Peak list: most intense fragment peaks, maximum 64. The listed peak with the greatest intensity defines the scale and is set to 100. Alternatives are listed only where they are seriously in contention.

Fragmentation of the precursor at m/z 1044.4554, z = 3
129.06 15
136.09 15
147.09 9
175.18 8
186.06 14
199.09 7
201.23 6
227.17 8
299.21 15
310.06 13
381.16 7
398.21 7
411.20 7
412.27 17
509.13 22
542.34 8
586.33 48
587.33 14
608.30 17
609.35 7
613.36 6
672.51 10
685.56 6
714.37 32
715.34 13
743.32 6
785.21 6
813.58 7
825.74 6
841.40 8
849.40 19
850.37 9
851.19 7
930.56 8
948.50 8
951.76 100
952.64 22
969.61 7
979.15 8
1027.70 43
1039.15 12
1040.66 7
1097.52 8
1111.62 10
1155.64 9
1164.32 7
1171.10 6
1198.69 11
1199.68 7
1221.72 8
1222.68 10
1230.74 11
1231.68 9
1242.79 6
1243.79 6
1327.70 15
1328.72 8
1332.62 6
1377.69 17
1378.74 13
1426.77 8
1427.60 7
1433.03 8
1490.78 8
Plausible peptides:
- (+42.01)-MEDSGKTFSSEEEEANYWKDLAMTYK, probability 98%
Explained intensity: 14%
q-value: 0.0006
Source protein: Nuclear distribution protein nudE homolog 1 (NDE1, Q9NXR1)
Residues: 1-26
Species: Homo sapiens
Fragment ions: y1-H2O (129.06), imm Y (136.09), y2 (310.06), y1 (147.09), y9 (1155.64), y7 (841.40), y20++ (1221.72), y18++ (1097.52), y4 (542.34), y8 (969.61), y3 (411.20), y19++ (1171.10), y5 (613.36)

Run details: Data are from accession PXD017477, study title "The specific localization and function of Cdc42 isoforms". Sample from Homo sapiens. The peptides result from digestion with trypsin. Mass spectrometer: Orbitrap Fusion. Fragmentation method: HCD. MS2 resolution: low (0.5 m/z tolerance).